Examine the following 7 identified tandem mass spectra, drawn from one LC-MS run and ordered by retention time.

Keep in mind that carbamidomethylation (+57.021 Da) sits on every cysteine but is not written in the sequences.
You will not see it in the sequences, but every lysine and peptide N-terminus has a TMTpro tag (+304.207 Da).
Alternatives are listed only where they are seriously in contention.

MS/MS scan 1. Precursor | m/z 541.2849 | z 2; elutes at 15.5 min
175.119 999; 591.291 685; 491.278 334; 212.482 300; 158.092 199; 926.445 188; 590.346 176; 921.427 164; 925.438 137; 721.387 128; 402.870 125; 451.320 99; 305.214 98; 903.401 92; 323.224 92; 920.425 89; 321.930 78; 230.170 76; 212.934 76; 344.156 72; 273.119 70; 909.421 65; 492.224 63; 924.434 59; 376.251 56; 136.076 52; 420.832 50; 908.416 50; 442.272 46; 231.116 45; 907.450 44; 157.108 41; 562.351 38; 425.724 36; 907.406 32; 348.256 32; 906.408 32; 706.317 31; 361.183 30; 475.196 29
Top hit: ADVMADR (95%)
Explained intensity: 62%
Organism: Rattus norvegicus
Peaks accounted for:
m/z 157.108: y1-H2O
m/z 158.092: y1-NH3
m/z 175.119: y1
m/z 231.116: int VM
m/z 273.119: y2-NH3
m/z 305.214: whole tag
m/z 344.156: y3-NH3
m/z 348.256: a1
m/z 361.183: y3
m/z 376.251: b1
m/z 475.196: y4-NH3
m/z 491.278: b2
m/z 492.224: y4
m/z 562.351: a3
m/z 590.346: b3
m/z 591.291: y5
m/z 706.317: y6
m/z 721.387: b4
m/z 907.450: b6

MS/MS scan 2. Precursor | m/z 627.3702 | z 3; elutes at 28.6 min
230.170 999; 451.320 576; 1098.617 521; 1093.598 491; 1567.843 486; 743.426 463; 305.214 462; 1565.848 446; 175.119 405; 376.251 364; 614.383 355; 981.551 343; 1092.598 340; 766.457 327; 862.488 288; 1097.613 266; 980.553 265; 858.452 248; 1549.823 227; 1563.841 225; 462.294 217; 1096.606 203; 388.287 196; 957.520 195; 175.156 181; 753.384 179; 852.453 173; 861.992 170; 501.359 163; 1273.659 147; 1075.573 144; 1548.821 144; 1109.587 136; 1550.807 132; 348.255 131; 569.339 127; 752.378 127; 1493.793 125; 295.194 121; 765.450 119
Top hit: AKDVDEYK (99%)
Explained intensity: 28%
Organism: Rattus norvegicus
Peaks accounted for:
m/z 305.214: whole tag
m/z 348.255: a1
m/z 376.251: b1
m/z 451.320: y1
m/z 462.294: b3++
m/z 569.339: b5++
m/z 614.383: y2
m/z 743.426: y3
m/z 858.452: y4
m/z 957.520: y5

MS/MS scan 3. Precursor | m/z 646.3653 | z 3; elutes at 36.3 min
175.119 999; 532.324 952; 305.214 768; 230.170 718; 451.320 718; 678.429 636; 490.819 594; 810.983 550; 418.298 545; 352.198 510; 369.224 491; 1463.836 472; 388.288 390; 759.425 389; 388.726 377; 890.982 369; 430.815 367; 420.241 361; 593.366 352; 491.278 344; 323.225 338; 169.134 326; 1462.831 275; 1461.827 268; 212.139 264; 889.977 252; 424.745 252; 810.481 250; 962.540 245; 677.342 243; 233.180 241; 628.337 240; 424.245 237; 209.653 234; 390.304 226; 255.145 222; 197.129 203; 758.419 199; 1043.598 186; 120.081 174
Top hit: DQELSPREPVLPPR (90%)
Explained intensity: 30%
Organism: Rattus norvegicus
Peaks accounted for:
m/z 175.119: y1
m/z 255.145: y2-NH3
m/z 305.214: whole tag
m/z 352.198: y3-NH3
m/z 369.224: y3
m/z 420.241: b1
m/z 677.342: b3
m/z 678.429: y6
m/z 759.425: y13++
m/z 1043.598: y9-NH3

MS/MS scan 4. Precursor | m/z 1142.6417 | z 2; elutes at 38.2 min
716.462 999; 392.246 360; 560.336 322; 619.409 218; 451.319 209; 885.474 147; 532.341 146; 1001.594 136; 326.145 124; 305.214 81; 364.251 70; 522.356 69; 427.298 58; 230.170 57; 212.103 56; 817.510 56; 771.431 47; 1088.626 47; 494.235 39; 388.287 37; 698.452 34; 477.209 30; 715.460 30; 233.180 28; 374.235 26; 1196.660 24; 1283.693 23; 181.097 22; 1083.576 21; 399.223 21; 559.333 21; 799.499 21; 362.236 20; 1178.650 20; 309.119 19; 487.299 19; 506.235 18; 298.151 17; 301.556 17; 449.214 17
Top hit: SPAPNNPTLSPSTPPAK (99%)
Explained intensity: 88%
Organism: Rattus norvegicus
Peaks accounted for:
m/z 212.103: int PN
m/z 305.214: whole tag
m/z 326.145: int PNN
m/z 364.251: a1
m/z 392.246: b1
m/z 399.223: int PTLS
m/z 451.319: y1
m/z 494.235: int PAPNN
m/z 522.356: y2
m/z 532.341: a3
m/z 560.336: b3
m/z 619.409: y3
m/z 698.452: y4-H2O
m/z 716.462: y4
m/z 771.431: b5
m/z 799.499: y5-H2O
m/z 817.510: y5
m/z 885.474: b6
m/z 1001.594: y7
m/z 1083.576: b8
m/z 1088.626: y8
m/z 1178.650: b9-H2O
m/z 1196.660: b9
m/z 1283.693: b10

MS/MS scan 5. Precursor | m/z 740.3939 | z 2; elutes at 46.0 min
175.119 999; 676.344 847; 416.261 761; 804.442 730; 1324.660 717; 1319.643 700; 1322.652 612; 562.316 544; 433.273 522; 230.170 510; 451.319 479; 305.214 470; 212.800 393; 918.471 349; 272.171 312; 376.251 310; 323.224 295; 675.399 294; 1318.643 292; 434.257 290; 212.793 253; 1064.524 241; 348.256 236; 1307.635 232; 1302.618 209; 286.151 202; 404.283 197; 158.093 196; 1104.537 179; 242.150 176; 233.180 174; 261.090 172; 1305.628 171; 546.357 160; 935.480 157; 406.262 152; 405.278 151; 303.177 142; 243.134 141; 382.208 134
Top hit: AGEIEMELQR (99%)
Explained intensity: 55%
Organism: Rattus norvegicus
Peaks accounted for:
m/z 158.093: y1-NH3
m/z 175.119: y1
m/z 242.150: int LQ
m/z 243.134: int EI
m/z 261.090: int EM
m/z 286.151: y2-NH3
m/z 303.177: y2
m/z 305.214: whole tag
m/z 348.256: a1
m/z 376.251: b1
m/z 405.278: a2
m/z 416.261: y3
m/z 433.273: b2
m/z 562.316: b3
m/z 675.399: b4
m/z 676.344: y5
m/z 804.442: b5
m/z 918.471: y7
m/z 935.480: b6
m/z 1064.524: b7
m/z 1104.537: y9

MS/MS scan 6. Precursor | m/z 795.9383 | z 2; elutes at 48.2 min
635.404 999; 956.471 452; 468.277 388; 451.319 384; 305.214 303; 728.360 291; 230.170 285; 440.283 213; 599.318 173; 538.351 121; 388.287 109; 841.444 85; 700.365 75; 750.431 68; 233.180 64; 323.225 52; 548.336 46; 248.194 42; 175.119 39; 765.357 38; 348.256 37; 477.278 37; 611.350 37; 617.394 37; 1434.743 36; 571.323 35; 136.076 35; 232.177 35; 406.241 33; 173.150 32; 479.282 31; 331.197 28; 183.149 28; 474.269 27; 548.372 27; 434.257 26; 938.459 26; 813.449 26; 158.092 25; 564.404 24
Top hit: YMELDPSK (99%)
Explained intensity: 77%
Organism: Rattus norvegicus
Peaks accounted for:
m/z 136.076: Y immonium
m/z 305.214: whole tag
m/z 440.283: a1
m/z 451.319: y1
m/z 468.277: b1
m/z 538.351: y2
m/z 571.323: a2
m/z 599.318: b2
m/z 617.394: y3-H2O
m/z 635.404: y3
m/z 700.365: a3
m/z 728.360: b3
m/z 750.431: y4
m/z 813.449: a4
m/z 841.444: b4
m/z 938.459: b5-H2O
m/z 956.471: b5

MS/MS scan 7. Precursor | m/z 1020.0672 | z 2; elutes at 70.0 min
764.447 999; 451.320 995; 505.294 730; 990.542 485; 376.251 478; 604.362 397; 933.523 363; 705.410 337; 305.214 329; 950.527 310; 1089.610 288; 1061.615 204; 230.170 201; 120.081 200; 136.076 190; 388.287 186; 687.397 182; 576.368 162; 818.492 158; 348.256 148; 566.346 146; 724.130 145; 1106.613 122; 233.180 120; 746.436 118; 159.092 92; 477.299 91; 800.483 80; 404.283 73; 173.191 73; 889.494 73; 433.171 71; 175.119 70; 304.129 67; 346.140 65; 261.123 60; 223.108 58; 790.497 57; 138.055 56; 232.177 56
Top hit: AEVTLDGVWPTDK (99%)
Explained intensity: 80%
Organism: Rattus norvegicus
Peaks accounted for:
m/z 159.092: W immonium
m/z 305.214: whole tag
m/z 348.256: a1
m/z 376.251: b1
m/z 451.320: y1
m/z 477.299: a2
m/z 505.294: b2
m/z 566.346: y2
m/z 576.368: a3
m/z 604.362: b3
m/z 687.397: b4-H2O
m/z 705.410: b4
m/z 746.436: y4-H2O
m/z 764.447: y4
m/z 790.497: a5
m/z 800.483: b5-H2O
m/z 818.492: b5
m/z 933.523: b6
m/z 950.527: y5
m/z 990.542: b7
m/z 1061.615: a8
m/z 1089.610: b8
m/z 1106.613: y7

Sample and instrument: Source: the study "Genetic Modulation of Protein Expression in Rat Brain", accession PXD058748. Sample organism: Rattus norvegicus. The sample: material: whole brain. The sample was digested using trypsin. The instrument was Orbitrap Fusion, and the fragmentation method was HCD.